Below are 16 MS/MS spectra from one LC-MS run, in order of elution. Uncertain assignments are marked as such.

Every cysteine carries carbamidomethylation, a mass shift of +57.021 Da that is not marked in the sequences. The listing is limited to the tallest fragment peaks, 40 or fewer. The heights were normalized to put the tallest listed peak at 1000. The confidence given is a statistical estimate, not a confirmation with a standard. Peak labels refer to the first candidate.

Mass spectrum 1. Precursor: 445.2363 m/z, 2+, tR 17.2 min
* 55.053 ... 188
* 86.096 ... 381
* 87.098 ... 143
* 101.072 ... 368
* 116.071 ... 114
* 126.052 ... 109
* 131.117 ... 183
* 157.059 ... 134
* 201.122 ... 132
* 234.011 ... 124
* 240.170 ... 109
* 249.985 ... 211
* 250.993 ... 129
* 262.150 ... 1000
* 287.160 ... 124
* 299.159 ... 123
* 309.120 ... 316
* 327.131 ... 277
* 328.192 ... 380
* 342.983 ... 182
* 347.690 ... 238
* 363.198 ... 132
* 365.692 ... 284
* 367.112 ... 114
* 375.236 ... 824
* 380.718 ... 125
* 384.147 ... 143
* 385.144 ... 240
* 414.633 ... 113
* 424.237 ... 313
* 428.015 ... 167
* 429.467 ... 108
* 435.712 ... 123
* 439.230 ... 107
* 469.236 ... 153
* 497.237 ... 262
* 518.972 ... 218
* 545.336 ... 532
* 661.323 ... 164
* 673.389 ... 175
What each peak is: y2 +SR 262.15 | y3 +I 375.24 | y5 +GL 545.34 | y6 +Q 673.39 | y7²⁺ +S 380.72 | y6-H2O²⁺ 328.19 | b3-H2O 327.13 | b4-H2O 384.15 | b5-H2O 497.24 | internal IS 201.12 | imm. L/I 86.10 | imm. Q 101.07
Top hit: ESQGLISR, 0.90
Cleavages seen: 5 of 7 | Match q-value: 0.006 | Measured neutral mass: 888.458 Da

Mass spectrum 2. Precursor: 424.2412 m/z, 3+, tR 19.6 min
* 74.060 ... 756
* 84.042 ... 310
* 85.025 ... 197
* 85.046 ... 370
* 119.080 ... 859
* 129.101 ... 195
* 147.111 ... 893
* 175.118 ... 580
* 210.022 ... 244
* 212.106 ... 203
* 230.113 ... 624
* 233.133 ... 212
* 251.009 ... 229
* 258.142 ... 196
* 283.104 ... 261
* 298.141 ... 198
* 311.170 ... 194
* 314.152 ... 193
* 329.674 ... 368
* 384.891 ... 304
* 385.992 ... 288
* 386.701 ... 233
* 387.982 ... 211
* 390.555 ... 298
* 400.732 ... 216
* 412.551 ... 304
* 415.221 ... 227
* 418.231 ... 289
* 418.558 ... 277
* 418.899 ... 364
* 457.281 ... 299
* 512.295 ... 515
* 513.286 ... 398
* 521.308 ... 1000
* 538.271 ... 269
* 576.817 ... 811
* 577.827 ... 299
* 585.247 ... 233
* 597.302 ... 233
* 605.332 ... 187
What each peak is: y1 +K 147.11 | y1²⁺ 74.06 | y7²⁺ 400.73 | y8²⁺ +I 457.28 | y9²⁺ +Q 521.31 | b2 +TQ 230.11 | y1-H2O 129.10 | y2-H2O 258.14 | y9-H2O²⁺ 512.30 | y10-NH3²⁺ 576.82 | b2-H2O 212.11 | precursor-H2O³⁺ 418.23
Top hit: TQQISARPIEK, 0.85
Cleavages seen: 4 of 10 | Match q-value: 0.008 | Measured neutral mass: 1269.702 Da

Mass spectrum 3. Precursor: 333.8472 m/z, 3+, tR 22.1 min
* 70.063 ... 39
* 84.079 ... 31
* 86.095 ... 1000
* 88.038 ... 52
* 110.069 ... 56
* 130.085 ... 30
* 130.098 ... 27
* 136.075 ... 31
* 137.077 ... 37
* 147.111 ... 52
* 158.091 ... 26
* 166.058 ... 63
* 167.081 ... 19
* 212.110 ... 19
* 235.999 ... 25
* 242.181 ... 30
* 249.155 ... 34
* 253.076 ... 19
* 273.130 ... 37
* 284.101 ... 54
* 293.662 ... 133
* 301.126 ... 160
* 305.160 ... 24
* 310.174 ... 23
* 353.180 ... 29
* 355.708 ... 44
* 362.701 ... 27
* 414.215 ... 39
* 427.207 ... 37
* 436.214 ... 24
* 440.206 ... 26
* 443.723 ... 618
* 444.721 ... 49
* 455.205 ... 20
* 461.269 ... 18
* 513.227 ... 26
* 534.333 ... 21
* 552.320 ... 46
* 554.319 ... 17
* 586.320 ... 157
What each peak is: y1 +K 147.11 | y5 586.32 | y5²⁺ 293.66 | y7²⁺ +YH 443.72 | b3 +IYH 414.22 | b7²⁺ 427.21 | y1-NH3 130.09 | a2 249.16 | internal YH 301.13 | imm. P 70.06 | imm. K-NH3 84.08 | imm. L/I 86.10 | imm. D 88.04 | imm. H 110.07 | imm. Y 136.08
Top hit: IYHPNIDK, 0.65
Measured neutral mass: 998.520 Da

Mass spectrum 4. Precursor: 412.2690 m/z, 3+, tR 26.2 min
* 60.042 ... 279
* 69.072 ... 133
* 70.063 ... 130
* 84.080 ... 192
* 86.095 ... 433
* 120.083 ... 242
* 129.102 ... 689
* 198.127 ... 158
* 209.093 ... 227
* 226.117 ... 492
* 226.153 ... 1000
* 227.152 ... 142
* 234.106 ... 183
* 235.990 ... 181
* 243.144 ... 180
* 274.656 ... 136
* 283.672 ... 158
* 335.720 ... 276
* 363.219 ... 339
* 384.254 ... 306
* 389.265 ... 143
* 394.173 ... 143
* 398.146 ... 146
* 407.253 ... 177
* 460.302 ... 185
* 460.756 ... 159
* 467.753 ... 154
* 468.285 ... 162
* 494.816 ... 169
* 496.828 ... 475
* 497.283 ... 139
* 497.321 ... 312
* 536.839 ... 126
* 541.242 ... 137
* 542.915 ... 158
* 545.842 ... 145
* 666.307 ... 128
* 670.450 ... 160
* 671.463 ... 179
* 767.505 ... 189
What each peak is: y6 670.45 | y7 +P 767.51 | y7²⁺ 384.25 | y9²⁺ +PK 496.83 | b2 +NK 243.14 | b4 +PK 468.29 | y1-H2O 129.10 | b2-NH3 226.12 | imm. P 70.06 | imm. K-NH3 84.08 | imm. L/I 86.10
Top hit: NKPKPPIVITK, 0.90
Cleavages seen: 3 of 10 | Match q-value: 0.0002 | Measured neutral mass: 1233.785 Da

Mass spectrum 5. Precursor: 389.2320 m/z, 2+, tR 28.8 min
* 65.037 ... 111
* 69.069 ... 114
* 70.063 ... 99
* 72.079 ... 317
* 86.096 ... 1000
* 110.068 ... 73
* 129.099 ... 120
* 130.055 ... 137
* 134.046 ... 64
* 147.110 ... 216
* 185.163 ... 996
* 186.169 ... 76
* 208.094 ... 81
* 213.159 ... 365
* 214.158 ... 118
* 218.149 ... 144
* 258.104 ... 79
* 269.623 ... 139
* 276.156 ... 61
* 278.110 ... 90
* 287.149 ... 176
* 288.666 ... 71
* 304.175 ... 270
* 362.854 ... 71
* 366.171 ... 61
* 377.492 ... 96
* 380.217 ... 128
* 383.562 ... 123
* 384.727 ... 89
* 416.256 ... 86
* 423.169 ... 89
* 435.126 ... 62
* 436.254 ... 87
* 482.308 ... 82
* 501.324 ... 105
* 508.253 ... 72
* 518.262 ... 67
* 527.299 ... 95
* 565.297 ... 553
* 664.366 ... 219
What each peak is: y2 +AK 218.15 | y4 +AF 436.25 | y5 +E 565.30 | y6 +V 664.37 | b2 +IV 213.16 | a2 185.16 | imm. V 72.08 | imm. L/I 86.10
Top hit: IVEAFAK, 0.90
Cleavages seen: 4 of 6 | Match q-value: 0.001 | Measured neutral mass: 776.449 Da

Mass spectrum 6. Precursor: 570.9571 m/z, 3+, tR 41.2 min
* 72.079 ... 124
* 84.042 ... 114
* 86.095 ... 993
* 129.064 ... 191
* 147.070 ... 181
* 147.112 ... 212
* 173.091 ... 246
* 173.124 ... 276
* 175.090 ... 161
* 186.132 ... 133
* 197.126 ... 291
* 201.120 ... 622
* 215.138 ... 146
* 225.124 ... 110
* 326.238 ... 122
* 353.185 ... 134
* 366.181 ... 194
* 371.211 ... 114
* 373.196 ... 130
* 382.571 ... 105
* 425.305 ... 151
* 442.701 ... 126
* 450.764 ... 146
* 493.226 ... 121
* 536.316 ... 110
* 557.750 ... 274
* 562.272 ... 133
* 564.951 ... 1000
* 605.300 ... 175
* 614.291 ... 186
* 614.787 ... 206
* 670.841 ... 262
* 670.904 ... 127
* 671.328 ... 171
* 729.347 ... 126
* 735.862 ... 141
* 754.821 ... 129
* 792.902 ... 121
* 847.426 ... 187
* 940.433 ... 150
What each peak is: y1 +K 147.11 | y7²⁺ 442.70 | y8²⁺ +T 493.23 | y9²⁺ +E 557.75 | y10²⁺ +I 614.29 | y11²⁺ +L 670.84 | y6-H2O 729.35 | b2-NH3 225.12 | b3-H2O 353.19 | precursor-H2O³⁺ 564.95 | imm. V 72.08 | imm. L/I 86.10 | y10²⁺ M+1 614.79
Top hit: QLELIETHQEEVDK, 0.90
Cleavages seen: 6 of 13 | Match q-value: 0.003 | Measured neutral mass: 1709.849 Da

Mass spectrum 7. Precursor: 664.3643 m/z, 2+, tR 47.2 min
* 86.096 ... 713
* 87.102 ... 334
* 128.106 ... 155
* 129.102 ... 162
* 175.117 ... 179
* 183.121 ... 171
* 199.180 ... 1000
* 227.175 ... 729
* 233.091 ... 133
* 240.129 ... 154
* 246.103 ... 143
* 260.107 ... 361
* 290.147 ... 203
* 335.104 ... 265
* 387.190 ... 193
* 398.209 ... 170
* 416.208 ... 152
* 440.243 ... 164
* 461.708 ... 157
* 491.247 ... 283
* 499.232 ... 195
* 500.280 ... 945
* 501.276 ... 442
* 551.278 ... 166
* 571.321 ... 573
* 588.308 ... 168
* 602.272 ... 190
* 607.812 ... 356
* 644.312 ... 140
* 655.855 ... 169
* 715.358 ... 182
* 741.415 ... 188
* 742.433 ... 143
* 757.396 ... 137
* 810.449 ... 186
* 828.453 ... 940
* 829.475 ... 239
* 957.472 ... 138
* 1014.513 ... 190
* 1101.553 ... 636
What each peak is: y1 +R 175.12 | y2 +D 290.15 | y5 +API 571.32 | y7 +GI 741.42 | y10 +GES 1014.51 | y11 +S 1101.55 | y11²⁺ 551.28 | y12²⁺ +L 607.81 | b2 +LL 227.18 | b5 +SGE 500.28 | b7 +SG 644.31 | b8 +I 757.40 | b9 +A 828.45 | b9-H2O 810.45 | a2 199.18 | precursor-NH3²⁺ 655.86 | imm. L/I 86.10
Top hit: LLSGESGIAPIDR, 0.99
Cleavages seen: 10 of 12 | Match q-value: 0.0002 | Measured neutral mass: 1326.714 Da

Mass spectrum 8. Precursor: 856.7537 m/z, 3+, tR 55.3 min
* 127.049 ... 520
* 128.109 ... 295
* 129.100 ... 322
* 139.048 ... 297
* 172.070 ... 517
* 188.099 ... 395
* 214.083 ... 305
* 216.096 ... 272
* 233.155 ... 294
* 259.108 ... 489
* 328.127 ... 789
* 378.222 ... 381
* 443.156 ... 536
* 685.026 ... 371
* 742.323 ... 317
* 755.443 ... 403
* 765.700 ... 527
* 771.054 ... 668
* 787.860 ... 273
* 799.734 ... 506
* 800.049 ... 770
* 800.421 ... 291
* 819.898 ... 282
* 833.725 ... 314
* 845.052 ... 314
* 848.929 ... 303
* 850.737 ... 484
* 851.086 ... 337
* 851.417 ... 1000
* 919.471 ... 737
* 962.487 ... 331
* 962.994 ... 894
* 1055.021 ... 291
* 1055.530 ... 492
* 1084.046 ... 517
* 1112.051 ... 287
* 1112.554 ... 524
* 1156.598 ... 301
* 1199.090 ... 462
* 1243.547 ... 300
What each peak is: y7 755.44 | y7²⁺ 378.22 | y12 1156.60 | y19²⁺ 962.49 | y21²⁺ +GQ 1055.02 | y23²⁺ +GG 1112.05 | y25²⁺ +SS 1199.09 | b2 +GN 172.07 | b3 +S 259.11 | y1-H2O 129.10 | b4-H2O 328.13 | b6-NH3 443.16 | precursor-H2O³⁺ 850.74 | precursor-NH3³⁺ 851.09 | precursor-NH3³⁺ M+1 851.42 | y21²⁺ M+1 1055.53 | y23²⁺ M+1 1112.55
Top hit: GNSSGGGQSSLGYLFGSGEAPKPATNK, 0.90
Cleavages seen: 7 of 26 | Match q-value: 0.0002 | Measured neutral mass: 2567.239 Da

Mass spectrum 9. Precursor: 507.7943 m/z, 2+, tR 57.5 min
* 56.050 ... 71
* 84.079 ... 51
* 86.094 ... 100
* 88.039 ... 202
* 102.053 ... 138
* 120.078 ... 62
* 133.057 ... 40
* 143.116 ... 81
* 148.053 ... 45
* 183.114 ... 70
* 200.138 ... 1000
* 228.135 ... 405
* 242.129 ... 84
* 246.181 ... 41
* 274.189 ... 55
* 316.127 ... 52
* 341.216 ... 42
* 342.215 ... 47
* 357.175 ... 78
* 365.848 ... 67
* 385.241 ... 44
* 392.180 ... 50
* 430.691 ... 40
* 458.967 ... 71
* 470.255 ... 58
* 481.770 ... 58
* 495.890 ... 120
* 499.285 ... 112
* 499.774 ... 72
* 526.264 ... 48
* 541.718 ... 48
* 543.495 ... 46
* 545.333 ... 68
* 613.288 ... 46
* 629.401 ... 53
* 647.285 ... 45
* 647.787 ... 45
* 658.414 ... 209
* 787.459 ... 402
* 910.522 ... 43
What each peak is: y2 +VK 246.18 | y5 +EGL 545.33 | y6 +L 658.41 | y7 +E 787.46 | b2 +NL 228.14 | b3 +E 357.18 | b4 +L 470.26 | a2 200.14 | precursor-NH3²⁺ 499.29 | imm. L/I 86.09
Top hit: NLELEGLVK, 0.90
Cleavages seen: 4 of 8 | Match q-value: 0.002 | Measured neutral mass: 1013.574 Da

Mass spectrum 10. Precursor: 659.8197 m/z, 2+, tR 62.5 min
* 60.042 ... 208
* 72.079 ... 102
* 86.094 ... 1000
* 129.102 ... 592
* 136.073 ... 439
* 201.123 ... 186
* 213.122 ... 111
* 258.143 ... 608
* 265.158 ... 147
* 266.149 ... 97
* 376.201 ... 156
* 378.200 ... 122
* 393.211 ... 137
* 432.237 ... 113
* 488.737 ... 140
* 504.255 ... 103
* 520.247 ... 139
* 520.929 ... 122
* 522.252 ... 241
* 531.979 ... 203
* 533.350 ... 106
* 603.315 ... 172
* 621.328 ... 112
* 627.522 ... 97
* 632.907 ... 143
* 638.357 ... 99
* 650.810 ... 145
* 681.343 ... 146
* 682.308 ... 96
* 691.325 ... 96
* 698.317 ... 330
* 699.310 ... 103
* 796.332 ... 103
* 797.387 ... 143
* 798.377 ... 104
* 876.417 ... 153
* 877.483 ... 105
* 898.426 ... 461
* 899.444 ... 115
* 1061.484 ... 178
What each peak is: y6 698.32 | y7 +V 797.39 | y8 +T 898.43 | y9 +Y 1061.48 | b3 +SGL 258.14 | b5 +YT 522.25 | b6 +V 621.33 | y1-H2O 129.10 | b5-H2O 504.26 | b6-H2O 603.32 | precursor-H2O²⁺ 650.81 | internal TV 201.12 | internal LYT 378.20 | imm. V 72.08 | imm. L/I 86.09 | imm. Y 136.07
Top hit: SGLYTVGDFMTK, 0.90
Cleavages seen: 4 of 11 | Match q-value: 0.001 | Measured neutral mass: 1317.625 Da

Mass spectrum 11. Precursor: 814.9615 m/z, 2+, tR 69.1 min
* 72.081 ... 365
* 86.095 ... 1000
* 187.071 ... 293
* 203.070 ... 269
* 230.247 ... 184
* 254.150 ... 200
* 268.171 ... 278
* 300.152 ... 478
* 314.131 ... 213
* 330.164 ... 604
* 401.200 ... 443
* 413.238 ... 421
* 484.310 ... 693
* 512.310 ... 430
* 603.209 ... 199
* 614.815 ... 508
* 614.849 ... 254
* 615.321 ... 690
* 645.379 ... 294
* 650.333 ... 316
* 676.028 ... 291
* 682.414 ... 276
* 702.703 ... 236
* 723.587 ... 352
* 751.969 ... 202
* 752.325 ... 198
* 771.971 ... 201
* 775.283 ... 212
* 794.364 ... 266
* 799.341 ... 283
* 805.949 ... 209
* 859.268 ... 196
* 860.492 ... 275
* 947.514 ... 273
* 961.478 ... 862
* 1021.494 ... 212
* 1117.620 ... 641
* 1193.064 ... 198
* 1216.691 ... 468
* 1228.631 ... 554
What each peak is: y10 860.49 | y11 +S 947.51 | y13 +GI 1117.62 | y14 +V 1216.69 | b2 +EG 187.07 | b3 +L 300.15 | b4 +L 413.24 | b5 +V 512.31 | b7 +GI 682.41 | a5 484.31 | precursor-H2O²⁺ 805.95 | imm. V 72.08 | imm. L/I 86.10
Top hit: EGLLVGISSGAATAAAIK, 0.90
Cleavages seen: 6 of 17 | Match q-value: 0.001 | Measured neutral mass: 1627.908 Da

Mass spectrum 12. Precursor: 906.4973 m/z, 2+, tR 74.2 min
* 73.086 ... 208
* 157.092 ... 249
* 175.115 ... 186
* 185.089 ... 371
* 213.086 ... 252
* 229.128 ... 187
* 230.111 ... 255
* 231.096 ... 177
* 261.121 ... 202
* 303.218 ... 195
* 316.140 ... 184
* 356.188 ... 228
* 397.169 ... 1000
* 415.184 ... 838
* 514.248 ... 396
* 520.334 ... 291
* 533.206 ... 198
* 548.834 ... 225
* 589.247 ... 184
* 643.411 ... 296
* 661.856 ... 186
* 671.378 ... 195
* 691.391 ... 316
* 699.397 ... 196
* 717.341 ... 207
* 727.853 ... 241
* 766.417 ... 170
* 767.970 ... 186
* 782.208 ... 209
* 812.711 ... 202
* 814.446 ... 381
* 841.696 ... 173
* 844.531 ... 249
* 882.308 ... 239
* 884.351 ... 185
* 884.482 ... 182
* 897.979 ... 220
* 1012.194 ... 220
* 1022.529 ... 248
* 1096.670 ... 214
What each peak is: y1 +R 175.12 | y2 +K 303.22 | y5 +LIN 643.41 | y9²⁺ 520.33 | y10 +G 1096.67 | y10²⁺ 548.83 | y13²⁺ +VSD 699.40 | y15²⁺ +TE 814.45 | b2 +(ac)-AA 185.09 | b4 +TE 415.18 | b5 +V 514.25 | b4-H2O 397.17 | precursor-NH3²⁺ 897.98
Top hit: (ac)-AATEVSDGPVLSLINKR, 0.90
Cleavages seen: 8 of 16 | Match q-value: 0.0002 | Measured neutral mass: 1810.980 Da

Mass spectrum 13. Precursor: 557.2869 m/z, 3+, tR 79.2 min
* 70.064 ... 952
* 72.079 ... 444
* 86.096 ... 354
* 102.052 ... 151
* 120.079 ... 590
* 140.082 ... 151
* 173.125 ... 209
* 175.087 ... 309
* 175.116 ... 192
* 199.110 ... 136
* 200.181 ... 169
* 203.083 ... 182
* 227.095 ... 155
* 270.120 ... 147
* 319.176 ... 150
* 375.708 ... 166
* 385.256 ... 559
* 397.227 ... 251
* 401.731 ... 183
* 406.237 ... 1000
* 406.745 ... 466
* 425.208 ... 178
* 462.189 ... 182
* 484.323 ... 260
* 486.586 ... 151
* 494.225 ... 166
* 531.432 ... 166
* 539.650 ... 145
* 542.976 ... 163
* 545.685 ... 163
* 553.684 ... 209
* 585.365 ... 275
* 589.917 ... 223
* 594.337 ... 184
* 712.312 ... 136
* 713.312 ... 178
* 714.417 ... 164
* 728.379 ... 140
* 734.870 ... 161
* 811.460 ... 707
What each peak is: y1 +R 175.12 | y3 +PI 385.26 | y4 +V 484.32 | y5 +T 585.37 | y6 +E 714.42 | y7 +P 811.46 | y7²⁺ 406.24 | b2 +MA 203.08 | b7 712.31 | y7-H2O²⁺ 397.23 | a2 175.09 | imm. P 70.06 | imm. V 72.08 | imm. L/I 86.10 | imm. F 120.08
Top hit: MAAFYAGFPETVPIR, 0.99
Cleavages seen: 8 of 14 | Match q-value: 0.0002 | Measured neutral mass: 1668.839 Da

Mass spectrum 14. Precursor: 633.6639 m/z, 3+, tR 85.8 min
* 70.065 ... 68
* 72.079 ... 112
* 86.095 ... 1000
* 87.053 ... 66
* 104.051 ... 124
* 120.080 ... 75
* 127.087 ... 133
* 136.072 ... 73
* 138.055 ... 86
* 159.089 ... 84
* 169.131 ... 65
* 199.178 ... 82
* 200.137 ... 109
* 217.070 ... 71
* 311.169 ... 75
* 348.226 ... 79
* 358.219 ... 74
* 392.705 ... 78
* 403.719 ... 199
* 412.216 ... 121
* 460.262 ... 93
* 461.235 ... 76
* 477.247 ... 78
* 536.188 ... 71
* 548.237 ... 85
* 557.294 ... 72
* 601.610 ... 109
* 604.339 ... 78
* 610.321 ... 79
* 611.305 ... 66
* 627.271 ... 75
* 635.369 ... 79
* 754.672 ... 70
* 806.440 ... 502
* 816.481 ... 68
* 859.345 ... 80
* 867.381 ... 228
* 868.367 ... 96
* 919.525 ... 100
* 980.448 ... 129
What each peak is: y6 610.32 | y8 +PV 806.44 | y8²⁺ 403.72 | y9 +L 919.53 | y9²⁺ 460.26 | b7 867.38 | b8 +I 980.45 | internal MIL 358.22 | internal PVGAS 412.22 | imm. P 70.07 | imm. V 72.08 | imm. L/I 86.10 | imm. M 104.05 | imm. F 120.08
Top hit: LAM(ox)QEFMILPVGASTFK, 0.50; or LAMQEFM(ox)ILPVGASTFK, 0.40
Too few site-determining ions to place the modification firmly.
Measured neutral mass: 1897.970 Da

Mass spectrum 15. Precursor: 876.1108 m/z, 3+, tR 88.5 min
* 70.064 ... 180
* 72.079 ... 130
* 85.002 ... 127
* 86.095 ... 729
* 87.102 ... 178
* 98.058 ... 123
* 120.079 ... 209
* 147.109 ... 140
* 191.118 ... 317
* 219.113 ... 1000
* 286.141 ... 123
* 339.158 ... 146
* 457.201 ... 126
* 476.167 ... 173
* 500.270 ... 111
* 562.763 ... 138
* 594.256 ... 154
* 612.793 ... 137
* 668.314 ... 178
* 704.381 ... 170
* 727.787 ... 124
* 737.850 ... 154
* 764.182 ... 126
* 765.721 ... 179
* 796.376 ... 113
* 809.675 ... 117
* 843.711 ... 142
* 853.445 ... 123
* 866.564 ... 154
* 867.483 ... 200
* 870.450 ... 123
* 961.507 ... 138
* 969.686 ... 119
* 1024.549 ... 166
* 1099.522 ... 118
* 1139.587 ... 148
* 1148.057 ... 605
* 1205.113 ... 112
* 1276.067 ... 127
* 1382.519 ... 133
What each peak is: y6 704.38 | y9 +GTV 961.51 | y20²⁺ 1099.52 | y21²⁺ +P 1148.06 | b2 +AF 219.11 | a2 191.12 | precursor-NH3³⁺ 870.45 | imm. P 70.06 | imm. V 72.08 | imm. L/I 86.10 | imm. F 120.08
Top hit: AFIPPFDHPDVIMGQGTVGMEIVR, 0.60
Measured neutral mass: 2625.311 Da

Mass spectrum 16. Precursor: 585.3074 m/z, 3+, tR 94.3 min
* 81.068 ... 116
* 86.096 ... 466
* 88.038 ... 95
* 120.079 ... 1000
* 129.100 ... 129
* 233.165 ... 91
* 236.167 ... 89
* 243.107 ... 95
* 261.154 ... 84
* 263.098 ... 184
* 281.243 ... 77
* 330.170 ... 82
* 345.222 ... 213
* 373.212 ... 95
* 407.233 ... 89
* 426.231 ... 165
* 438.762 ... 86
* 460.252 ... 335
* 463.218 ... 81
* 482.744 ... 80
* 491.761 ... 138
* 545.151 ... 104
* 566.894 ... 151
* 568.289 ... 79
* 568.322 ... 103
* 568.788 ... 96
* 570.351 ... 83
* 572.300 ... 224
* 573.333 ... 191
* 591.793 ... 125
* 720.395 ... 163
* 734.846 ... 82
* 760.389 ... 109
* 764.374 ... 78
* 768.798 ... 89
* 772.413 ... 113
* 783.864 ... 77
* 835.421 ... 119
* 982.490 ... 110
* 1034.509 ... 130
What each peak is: y3 +IGR 345.22 | y4 +D 460.25 | y5 +I 573.33 | y6 +F 720.40 | y7 +D 835.42 | y8 +F 982.49 | b5 572.30 | b6²⁺ +S 330.17 | b7 +L 772.41 | b9 +FD 1034.51 | y8-H2O²⁺ 482.74 | b4-H2O 426.23 | internal FD 263.10 | internal SLFD 463.22 | imm. L/I 86.10 | imm. D 88.04 | imm. F 120.08
Top hit: SDKLQSLFDFIDIGR, 0.99
Cleavages seen: 8 of 14 | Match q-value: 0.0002 | Measured neutral mass: 1752.900 Da

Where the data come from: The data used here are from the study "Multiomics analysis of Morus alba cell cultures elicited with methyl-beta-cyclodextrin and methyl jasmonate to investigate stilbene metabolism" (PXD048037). Organism: Morus alba. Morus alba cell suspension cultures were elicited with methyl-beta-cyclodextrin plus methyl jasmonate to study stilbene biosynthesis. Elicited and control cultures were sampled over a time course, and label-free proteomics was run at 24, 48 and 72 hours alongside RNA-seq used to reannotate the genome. Conditions of this sample: material: suspension culture cells; extract: total protein, phenol extraction, tryptic digest. Digestion: trypsin. Mass spectrometer: 6550 iFunnel Q-TOF LC/MS. Fragmentation method: CID.